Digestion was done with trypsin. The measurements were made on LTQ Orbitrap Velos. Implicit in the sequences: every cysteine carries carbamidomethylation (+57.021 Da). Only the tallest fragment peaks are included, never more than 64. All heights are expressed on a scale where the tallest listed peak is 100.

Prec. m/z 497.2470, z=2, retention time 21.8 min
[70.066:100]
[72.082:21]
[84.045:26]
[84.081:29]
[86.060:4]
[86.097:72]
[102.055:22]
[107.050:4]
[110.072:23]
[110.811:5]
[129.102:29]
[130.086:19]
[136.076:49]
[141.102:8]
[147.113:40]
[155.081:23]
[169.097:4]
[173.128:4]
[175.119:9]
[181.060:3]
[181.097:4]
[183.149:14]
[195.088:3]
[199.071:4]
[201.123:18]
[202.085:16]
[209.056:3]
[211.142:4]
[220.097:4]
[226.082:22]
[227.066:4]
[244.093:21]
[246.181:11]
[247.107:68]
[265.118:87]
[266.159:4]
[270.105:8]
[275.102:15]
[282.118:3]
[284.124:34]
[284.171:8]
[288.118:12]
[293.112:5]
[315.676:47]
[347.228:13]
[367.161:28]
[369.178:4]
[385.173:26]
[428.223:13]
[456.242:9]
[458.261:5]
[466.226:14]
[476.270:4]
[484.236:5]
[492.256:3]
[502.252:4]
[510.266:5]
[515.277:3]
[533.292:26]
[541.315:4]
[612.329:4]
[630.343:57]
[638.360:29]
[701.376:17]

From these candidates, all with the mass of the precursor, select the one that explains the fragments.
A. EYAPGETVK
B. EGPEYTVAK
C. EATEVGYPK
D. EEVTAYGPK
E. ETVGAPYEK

Select A (EYAPGETVK). The counts of b and y ions that match are 9 for A, 2 for B, 1 for C, 1 for D and 1 for E.

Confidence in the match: near certain
Ion assignments: {"147.113": "y1", "246.181": "y2", "347.228": "y3", "476.270": "y4", "533.292": "y5", "630.343": "y6", "315.676": "y6++", "701.376": "y7", "293.112": "b2", "129.102": "y1-H2O", "130.086": "y1-NH3", "458.261": "y4-H2O", "515.277": "y5-H2O", "612.329": "y6-H2O", "275.102": "b2-H2O", "102.055": "a1", "265.118": "a2", "141.102": "internal AP-CO", "155.081": "internal PG", "169.097": "internal AP", "173.128": "internal TV-CO", "201.123": "internal TV", "270.105": "internal GET-H2O", "284.124": "internal PGE", "288.118": "internal GET", "385.173": "internal PGET", "484.236": "internal PGETV", "70.066": "imm(P)", "72.082": "imm(V)", "84.045": "imm(E-H2O)", "84.081": "imm(K-NH3)", "136.076": "imm(Y)"}